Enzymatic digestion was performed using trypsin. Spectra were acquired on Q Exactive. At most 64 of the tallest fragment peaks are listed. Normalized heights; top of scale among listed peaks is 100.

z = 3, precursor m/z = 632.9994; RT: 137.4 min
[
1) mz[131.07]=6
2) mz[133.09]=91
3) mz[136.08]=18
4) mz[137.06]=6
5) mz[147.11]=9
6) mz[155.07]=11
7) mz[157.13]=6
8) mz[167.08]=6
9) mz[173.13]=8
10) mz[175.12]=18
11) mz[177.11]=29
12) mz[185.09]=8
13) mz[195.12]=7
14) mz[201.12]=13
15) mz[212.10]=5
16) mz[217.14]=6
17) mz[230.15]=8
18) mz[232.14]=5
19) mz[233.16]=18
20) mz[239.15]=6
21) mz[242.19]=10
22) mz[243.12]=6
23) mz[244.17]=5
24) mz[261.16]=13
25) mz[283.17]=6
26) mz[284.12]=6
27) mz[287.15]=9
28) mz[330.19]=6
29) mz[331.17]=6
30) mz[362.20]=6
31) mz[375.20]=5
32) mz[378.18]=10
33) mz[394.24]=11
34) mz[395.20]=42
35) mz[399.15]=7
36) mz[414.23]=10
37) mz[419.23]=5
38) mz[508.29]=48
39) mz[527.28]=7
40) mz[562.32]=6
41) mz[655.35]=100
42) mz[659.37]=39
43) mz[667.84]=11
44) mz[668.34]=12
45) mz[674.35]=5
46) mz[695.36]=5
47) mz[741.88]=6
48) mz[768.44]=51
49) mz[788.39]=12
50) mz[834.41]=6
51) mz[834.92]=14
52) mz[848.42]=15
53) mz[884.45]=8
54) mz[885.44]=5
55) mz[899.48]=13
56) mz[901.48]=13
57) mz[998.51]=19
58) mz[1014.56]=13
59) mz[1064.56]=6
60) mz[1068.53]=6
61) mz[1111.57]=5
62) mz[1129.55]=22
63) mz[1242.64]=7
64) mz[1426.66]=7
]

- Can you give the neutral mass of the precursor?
  1895.976 Da, from (m/z − 1.00728) × 3.

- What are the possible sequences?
  LKTKPADDEMLFIYGR - very strong

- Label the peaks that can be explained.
  136.08  imm(Y)
175.12  y1
230.15  int(KT)
232.14  y2
233.16  int(LF-CO)
242.19  b2
261.16  int(LF)
284.12  int(PAD)
378.18  y3-NH3
395.20  y3
399.15  int(PADD)
508.29  y4
655.35  y5
768.44  y6
899.48  y7
998.51  b9
1129.55  b10
1242.64  b11
1426.66  y12

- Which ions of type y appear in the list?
  y1, y2, y3, y4, y5, y6, y7 and y12.

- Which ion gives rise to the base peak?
  m/z 655.35 represents y5, namely the last 5 residues (FIYGR), charge 1+.